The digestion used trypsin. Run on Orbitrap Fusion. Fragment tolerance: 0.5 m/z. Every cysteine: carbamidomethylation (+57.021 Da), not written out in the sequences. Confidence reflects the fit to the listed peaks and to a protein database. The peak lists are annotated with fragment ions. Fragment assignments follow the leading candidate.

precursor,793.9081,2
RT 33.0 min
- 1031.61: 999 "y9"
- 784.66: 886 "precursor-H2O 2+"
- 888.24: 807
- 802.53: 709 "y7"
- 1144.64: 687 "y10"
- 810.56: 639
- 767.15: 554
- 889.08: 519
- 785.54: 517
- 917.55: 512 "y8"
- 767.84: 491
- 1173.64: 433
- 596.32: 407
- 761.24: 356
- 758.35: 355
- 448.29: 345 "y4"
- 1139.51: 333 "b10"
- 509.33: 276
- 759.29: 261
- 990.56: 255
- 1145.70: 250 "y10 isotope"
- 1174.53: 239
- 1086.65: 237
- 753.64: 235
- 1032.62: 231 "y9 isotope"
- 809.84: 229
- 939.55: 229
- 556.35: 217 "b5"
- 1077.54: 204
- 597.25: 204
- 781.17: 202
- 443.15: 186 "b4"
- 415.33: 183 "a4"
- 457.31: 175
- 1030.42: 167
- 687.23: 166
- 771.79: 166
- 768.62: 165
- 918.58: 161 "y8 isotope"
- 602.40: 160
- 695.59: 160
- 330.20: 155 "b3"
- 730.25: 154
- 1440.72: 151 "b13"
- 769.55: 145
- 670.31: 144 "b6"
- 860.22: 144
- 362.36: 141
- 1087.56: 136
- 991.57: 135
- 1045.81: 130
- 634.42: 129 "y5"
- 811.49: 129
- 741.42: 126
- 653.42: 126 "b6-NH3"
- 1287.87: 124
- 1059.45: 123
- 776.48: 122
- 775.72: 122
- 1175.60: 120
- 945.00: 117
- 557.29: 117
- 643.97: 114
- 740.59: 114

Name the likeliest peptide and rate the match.
VDDILNDPAWTSIK
Conf.: near certain